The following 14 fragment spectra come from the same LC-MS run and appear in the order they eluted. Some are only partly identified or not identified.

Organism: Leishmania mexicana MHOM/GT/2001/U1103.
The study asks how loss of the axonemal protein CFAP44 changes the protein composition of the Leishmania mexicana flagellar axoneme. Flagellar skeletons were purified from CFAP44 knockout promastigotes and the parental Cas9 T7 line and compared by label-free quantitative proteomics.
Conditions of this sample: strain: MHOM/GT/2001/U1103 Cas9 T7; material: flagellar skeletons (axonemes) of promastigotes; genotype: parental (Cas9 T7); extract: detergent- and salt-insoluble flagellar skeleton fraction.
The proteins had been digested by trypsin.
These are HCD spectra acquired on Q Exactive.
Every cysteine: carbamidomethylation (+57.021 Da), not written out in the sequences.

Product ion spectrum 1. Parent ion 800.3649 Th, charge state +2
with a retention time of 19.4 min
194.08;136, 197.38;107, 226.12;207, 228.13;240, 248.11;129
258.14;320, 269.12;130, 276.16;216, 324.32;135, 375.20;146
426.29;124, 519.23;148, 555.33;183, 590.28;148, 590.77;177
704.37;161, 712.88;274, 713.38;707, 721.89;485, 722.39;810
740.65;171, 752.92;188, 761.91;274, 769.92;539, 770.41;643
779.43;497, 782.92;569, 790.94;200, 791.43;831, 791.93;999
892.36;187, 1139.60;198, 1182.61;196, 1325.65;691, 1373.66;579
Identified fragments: nothing assigned
Sequences that fit: unassigned

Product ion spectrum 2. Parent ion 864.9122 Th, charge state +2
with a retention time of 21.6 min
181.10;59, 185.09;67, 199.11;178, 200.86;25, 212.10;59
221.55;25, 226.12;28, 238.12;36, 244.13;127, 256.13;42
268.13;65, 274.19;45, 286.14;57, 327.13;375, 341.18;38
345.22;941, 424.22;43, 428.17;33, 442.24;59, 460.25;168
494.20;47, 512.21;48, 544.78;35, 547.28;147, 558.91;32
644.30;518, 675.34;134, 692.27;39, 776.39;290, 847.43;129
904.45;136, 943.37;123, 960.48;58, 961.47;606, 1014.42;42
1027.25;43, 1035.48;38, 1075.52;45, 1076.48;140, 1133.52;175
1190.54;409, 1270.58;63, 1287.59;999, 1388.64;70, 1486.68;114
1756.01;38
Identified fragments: nothing assigned
Sequences that fit: none found
Some peaks fit a peptide that may have been co-isolated: GVSPTPGGDGGATQSNAVR, 2+, precursor 864.42. Ions: b_3 244.13, y_2 274.19, b_4 341.18, y_3 345.22, y_10 960.48, y_11 1075.52

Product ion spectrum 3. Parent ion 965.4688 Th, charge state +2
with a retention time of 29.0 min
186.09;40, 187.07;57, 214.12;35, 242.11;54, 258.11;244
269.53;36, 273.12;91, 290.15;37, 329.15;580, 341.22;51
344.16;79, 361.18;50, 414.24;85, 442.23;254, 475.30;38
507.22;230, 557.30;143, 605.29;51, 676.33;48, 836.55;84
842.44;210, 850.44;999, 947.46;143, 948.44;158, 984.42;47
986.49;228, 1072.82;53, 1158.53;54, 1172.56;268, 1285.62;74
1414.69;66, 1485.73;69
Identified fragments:
y_12: 1172.56
y_10: 986.49
y_8: 842.44
y_5: 557.30
y_13: 1285.62
y_15: 1485.73
y_14: 1414.69
int(GSP): 242.11
b_3: 186.09
Sequences that fit:
1. GGAATSAELGEGSPTSPTSPR 90%
Modified residues: none
Intensity explained: 25%
Cleavages seen: 8 of 20
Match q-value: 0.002
Taxon: Leishmania mexicana
Order not shown by the fragments: G1-A3, A4-S6, G10-E11, G12-S13, P14-S16, P17-R21

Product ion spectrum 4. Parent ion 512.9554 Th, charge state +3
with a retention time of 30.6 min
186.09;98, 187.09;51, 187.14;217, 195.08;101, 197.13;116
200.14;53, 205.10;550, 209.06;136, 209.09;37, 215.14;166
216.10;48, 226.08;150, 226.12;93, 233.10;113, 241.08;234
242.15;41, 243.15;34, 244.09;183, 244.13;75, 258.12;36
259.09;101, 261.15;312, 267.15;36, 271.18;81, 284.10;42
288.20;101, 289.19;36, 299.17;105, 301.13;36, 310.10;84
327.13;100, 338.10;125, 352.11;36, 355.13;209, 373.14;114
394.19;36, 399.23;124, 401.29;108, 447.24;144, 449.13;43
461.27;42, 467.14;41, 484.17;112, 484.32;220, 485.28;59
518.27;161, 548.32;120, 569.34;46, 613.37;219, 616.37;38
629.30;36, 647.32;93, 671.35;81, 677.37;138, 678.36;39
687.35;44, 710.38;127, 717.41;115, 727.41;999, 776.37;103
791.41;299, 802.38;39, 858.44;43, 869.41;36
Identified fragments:
b_9(2+): 399.23
b_2: 200.14
b_7: 569.34
y_4: 461.27
Sequences that fit:
1. KAVAGAALDAAHNLSK 30%
2. LQPTQHRLMTRR 5%
More than one sequence is compatible with the scan.
Likely also present: TMNEM(+15.99)IIR, 2+, precursor 512.25. Ions: b_2 233.10, y_2 288.20, y_3 401.29, y_4 548.32, y_5 677.37, y_6 791.41

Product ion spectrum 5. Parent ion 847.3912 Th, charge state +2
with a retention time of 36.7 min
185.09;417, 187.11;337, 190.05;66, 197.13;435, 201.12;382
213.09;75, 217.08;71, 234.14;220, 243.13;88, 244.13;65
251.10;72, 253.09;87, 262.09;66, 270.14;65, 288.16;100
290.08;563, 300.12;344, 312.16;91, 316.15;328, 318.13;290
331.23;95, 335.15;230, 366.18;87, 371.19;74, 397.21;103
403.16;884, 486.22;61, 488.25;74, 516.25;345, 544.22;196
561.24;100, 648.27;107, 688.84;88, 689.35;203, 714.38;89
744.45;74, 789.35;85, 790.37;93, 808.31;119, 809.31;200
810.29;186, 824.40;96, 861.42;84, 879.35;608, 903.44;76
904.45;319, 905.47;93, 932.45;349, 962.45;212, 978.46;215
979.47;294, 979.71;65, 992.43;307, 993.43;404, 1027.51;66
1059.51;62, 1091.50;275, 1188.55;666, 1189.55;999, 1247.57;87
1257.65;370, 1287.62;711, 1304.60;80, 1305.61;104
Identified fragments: nothing assigned
Sequences that fit: unassigned
Some peaks fit a peptide that may have been co-isolated: SVTTDPVIACSPECR, 2+, precursor 846.39. Ions: b_2 187.11, b_3 288.16, y_2 335.15, y_4 561.24, y_5 648.27, y_6 808.31, y_7 879.35, y_8 992.43, y_9 1091.50, y_10 1188.55

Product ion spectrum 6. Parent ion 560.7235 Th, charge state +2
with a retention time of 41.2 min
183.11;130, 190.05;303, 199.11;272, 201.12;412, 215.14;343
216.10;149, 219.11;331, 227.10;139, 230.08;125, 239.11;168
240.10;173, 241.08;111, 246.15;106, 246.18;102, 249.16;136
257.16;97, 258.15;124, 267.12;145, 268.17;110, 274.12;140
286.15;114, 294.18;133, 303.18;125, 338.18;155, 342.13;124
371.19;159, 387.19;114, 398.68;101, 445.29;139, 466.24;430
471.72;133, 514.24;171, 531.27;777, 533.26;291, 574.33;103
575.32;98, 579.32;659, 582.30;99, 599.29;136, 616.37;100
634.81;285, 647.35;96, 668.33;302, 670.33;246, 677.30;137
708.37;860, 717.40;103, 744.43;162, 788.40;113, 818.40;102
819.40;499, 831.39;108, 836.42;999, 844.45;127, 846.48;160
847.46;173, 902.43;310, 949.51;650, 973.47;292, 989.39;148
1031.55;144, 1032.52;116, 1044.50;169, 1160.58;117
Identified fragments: nothing assigned
Sequences that fit: not identified
Some peaks fit a peptide that may have been co-isolated: TALQELYQR, 2+, precursor 561.30. Ions: y_2 303.18, y_3 466.24, y_4 579.32, y_5 708.37, y_6 836.42, y_7 949.51

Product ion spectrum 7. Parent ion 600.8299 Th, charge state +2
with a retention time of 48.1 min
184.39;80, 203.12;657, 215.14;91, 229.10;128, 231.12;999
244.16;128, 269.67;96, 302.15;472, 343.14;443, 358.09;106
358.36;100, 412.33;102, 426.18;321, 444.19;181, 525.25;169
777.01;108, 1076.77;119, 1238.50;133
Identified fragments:
b_2: 231.12
a_2: 203.12
b_3: 302.15
int(PMN): 343.14
int(PMNT): 444.19
int(PM): 229.10
y_2: 244.16
Sequences that fit:
1. VMAIPMNTVPK 45%

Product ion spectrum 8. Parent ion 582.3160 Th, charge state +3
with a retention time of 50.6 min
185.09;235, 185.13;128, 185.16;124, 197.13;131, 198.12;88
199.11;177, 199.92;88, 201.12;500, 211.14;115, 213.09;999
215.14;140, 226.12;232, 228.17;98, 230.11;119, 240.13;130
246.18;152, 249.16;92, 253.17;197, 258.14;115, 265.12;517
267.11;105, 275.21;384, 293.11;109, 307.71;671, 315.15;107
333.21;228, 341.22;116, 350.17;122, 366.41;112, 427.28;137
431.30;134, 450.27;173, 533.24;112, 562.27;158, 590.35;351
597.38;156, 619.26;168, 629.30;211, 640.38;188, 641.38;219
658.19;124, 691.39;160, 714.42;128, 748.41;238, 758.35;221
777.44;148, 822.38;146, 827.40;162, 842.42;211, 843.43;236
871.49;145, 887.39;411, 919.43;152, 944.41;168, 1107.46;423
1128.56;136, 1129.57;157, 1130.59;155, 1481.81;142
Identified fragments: nothing assigned
Sequences that fit: none found

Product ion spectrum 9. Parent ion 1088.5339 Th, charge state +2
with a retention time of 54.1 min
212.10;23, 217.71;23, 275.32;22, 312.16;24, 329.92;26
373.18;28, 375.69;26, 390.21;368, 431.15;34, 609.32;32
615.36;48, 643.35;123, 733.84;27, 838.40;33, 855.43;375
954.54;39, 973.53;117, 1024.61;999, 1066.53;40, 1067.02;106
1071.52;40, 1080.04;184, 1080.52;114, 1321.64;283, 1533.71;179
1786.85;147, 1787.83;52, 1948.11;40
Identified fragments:
b_8: 855.43
y_3: 390.21
y_12: 1321.64
y_14: 1533.71
b_17: 1786.85
b_6: 643.35
y_17-NH3: 1787.83
b_8-NH3: 838.40
y_3-NH3: 373.18
Sequences that fit:
1. RNTATVPDVAVSELMSDTNR 60%

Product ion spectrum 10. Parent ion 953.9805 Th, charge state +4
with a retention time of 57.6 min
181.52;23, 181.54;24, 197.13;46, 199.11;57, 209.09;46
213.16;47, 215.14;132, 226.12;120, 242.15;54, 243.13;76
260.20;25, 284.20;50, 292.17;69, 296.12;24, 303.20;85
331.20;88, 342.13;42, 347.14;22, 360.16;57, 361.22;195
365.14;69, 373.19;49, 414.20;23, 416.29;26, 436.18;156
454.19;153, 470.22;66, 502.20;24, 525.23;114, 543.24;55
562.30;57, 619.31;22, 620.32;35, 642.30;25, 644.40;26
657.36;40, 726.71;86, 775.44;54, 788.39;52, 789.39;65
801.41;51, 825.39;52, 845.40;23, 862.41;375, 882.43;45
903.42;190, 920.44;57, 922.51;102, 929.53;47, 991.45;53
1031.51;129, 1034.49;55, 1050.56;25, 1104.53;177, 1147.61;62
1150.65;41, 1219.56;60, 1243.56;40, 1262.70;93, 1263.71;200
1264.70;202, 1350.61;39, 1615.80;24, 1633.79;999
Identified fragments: nothing assigned
Sequences that fit: not identified

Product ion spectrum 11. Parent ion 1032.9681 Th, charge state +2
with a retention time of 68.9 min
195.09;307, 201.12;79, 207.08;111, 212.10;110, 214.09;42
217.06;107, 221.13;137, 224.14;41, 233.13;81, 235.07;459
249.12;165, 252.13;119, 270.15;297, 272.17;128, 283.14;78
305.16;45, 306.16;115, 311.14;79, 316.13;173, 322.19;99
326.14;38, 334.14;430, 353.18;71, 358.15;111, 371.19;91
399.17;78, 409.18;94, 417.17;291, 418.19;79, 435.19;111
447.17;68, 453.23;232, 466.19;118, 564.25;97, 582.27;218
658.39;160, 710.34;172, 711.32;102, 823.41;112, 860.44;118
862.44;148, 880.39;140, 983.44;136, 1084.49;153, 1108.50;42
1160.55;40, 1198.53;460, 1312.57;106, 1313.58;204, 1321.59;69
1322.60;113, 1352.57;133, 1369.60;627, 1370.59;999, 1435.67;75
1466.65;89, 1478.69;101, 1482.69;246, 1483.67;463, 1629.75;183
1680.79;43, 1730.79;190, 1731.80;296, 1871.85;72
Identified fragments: nothing assigned
Sequences that fit: not identified

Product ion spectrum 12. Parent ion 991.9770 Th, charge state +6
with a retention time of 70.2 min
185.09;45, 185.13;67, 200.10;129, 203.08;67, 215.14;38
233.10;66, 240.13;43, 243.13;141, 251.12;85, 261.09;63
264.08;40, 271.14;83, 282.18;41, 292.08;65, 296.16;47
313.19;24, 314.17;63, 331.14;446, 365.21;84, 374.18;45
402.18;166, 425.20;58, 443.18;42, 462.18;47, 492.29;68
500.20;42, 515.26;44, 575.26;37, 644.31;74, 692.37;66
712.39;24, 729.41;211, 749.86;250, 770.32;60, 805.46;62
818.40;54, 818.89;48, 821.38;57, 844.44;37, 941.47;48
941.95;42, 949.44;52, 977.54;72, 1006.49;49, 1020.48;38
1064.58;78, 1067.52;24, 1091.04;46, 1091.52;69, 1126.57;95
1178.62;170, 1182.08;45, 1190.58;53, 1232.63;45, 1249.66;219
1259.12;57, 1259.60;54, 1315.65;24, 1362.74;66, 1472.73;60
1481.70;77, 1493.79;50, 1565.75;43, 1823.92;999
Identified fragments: nothing assigned
Sequences that fit: no reliable match

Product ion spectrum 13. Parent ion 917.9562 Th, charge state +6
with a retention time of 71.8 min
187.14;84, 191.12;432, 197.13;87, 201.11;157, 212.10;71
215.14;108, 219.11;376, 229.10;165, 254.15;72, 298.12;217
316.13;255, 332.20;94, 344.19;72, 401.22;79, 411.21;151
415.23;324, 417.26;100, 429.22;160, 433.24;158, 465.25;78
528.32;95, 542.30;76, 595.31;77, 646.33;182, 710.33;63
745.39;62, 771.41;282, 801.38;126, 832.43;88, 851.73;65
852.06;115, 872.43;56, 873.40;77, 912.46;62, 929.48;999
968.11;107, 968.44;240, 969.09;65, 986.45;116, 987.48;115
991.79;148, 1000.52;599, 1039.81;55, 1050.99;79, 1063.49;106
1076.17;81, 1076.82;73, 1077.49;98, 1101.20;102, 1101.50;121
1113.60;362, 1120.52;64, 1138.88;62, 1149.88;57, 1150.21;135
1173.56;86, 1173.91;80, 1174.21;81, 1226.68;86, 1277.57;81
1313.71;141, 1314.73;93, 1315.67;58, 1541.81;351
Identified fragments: nothing assigned
Sequences that fit: unidentified

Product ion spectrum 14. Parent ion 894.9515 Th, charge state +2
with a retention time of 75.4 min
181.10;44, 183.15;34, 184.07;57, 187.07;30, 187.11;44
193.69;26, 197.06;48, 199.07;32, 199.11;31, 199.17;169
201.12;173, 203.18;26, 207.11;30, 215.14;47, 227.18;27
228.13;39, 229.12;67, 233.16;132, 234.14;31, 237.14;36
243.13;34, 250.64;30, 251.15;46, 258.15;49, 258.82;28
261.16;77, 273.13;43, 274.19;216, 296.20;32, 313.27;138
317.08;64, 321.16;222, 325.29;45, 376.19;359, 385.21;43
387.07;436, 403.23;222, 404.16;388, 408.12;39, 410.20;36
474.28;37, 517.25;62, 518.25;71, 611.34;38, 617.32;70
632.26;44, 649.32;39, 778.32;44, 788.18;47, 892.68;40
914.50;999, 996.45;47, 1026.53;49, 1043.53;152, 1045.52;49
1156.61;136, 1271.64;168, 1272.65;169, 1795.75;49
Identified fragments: nothing assigned
Sequences that fit: none found